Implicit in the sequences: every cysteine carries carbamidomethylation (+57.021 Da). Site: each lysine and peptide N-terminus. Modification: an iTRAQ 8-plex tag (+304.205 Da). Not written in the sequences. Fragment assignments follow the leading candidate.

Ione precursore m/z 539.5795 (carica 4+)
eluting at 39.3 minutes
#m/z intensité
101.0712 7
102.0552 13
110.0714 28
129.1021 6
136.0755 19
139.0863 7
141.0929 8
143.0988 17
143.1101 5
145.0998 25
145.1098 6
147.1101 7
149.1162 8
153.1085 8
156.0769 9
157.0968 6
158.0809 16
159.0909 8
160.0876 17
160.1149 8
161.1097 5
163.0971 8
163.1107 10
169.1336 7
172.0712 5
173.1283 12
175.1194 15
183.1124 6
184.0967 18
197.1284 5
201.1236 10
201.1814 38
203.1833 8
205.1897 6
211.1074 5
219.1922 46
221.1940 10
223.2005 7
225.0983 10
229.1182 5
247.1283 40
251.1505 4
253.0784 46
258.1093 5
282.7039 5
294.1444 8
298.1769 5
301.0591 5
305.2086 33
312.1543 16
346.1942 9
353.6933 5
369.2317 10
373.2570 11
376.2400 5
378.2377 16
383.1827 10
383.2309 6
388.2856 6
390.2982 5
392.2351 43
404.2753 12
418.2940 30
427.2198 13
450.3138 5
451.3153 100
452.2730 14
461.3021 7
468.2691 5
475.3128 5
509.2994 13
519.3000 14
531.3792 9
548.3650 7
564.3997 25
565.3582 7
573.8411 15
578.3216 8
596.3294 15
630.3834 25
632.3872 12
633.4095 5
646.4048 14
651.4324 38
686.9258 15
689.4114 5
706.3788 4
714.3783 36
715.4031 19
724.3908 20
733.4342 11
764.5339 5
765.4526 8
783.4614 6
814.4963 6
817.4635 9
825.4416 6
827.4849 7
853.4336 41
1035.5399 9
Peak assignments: {"Imm-E": 102.0552, "Imm-H": 110.0714, "y1": 175.1194, "y3": 373.2570, "b4-18^2": 383.2309, "a1": 390.2982, "b4^2": 392.2351, "b1": 418.2940, "b2": 531.3792, "y7^2": 573.8411, "y8^2": 630.3834, "b3": 646.4048, "y9^2": 686.9258, "y6": 714.3783, "b4-18": 765.4526, "b4": 783.4614}
Leading candidate: IIN(deam)HILKPEDVVR
ID confidence: confident
Modified residues: deamidation on N3
Theoretical neutral mass: 2154.2986 Da
Cleavages seen: 9 of 12
From protein: F-box only protein 18 (C7M84_006546, A0A423TEM4)
Location: 258-270
Protein's organism: Penaeus vannamei
Neutral mass: 2154.289 Da
Order not fixed by the main ion series: P8-D10

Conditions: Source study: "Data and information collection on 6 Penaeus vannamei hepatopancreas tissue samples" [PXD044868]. In terms of species, the sample is from Penaeus vannamei. Conditions of this sample: material: hepatopancreas; treatment: white spot syndrome virus infection; time: 12 h post infection. Digestion was done with trypsin. Mass spectrometer used: Q Exactive HF.